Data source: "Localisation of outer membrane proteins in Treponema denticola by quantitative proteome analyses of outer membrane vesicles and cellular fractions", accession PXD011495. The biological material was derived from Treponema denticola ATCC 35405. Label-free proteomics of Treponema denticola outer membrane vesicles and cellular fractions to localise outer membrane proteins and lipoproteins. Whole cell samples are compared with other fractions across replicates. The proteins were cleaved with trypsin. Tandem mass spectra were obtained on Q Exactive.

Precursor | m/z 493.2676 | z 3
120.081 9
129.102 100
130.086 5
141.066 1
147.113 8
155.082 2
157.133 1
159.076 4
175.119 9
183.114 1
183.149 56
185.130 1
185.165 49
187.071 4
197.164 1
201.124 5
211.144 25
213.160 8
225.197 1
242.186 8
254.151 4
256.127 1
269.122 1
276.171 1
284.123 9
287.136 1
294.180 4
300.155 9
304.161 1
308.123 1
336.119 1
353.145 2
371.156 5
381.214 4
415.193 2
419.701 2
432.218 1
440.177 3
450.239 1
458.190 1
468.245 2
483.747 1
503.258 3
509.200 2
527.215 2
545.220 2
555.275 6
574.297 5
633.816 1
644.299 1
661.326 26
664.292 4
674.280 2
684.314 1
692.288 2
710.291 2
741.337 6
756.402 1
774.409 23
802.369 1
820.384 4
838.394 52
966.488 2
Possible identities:
  VIADLKPGESSSFK, 0.99
PTMs: none; Formula: C66H108N16O22; Share of listed intensity explained: 58%; Cleavages seen: 10 of 13; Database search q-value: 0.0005; Observed mass: 1476.781 Da; Order taken from the database: V1-I2, A3-L5
Fragment annotation: {"y1-H2O+": 129.102, "y8+": 838.394, "a2+": 185.165, "PGE internal": 284.123, "imm F": 120.081, "IAD internal": 300.155, "b2+": 213.160, "y1+": 147.113, "y5+": 555.275, "y7+": 741.337, "y1-NH3+": 130.086, "PGES internal": 371.156, "y2+": 294.180, "y3+": 381.214, "y8-H2O+": 820.384, "y8++": 419.701, "y4+": 468.245, "PGESSS internal": 545.220, "y9+": 966.488, "y2-H2O+": 276.171, "y6+": 684.314, "y9++": 483.747, "PGESS internal": 458.190, "y4-H2O+": 450.239}